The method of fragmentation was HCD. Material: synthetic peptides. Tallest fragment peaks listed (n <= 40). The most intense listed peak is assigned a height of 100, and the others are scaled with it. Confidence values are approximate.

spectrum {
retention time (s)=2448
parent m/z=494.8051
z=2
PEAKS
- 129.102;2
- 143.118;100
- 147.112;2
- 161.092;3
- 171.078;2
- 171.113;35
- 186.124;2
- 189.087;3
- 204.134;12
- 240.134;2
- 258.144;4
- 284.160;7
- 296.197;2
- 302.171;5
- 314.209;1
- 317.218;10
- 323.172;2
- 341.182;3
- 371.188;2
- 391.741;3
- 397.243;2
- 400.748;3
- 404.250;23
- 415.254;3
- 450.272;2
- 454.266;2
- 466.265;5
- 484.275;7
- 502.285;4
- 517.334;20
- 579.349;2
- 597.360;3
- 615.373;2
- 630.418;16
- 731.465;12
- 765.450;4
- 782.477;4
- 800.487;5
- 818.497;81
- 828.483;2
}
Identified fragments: y1 = 147.112; y2 = 204.134; y3 = 317.218; y4 = 404.250; y5 = 517.334; y6 = 630.418; y7 = 731.465; y8 = 818.497; b2 = 171.113; b3 = 258.144; y1-H2O = 129.102; y2-H2O = 186.124; y8-H2O = 800.487; y8-H2O²⁺ = 400.748; b3-H2O = 240.134; b4-H2O = 341.182; b5-H2O = 454.266; a2 = 143.118; ST-CO internal = 161.092; ST-H2O internal = 171.078; ST internal = 189.087; STL-H2O internal = 284.160; LLS-H2O internal = 296.197; STL internal = 302.171; LLS internal = 314.209; STLL internal = 415.254
Potential peptides:
1. AVSTLLSLGK (confidence 0.99)
Formula: C44H81N11O14
Matched intensity: 89%
Cleavages seen: 8 of 9
Precursor neutral mass: 987.596 Da